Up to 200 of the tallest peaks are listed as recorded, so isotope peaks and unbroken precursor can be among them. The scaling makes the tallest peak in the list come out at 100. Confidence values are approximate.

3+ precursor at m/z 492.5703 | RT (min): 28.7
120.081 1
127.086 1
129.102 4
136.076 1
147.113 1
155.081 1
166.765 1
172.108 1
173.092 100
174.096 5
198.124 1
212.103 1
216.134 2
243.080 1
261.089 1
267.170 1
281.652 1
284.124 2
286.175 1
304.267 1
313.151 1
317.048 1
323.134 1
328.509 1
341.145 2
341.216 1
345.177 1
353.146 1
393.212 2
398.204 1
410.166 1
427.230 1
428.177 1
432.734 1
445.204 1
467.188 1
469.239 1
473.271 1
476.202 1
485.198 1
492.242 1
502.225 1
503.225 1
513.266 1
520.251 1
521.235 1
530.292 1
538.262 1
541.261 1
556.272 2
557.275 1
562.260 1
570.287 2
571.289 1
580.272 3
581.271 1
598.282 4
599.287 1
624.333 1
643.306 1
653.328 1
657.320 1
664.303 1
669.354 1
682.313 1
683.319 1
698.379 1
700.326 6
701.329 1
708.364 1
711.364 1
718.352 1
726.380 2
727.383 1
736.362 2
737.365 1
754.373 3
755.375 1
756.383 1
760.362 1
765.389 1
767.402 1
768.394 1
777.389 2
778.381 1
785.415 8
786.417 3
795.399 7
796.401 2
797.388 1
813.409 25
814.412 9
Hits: no confident match

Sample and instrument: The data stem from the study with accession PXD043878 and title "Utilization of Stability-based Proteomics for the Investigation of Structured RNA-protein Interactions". Derived from Homo sapiens. Sample conditions: strain: LNCaP; material: nuclear lysate. The protein sample was treated with trypsin for digestion. Fragmentation: HCD; instrument: Orbitrap Exploris 480.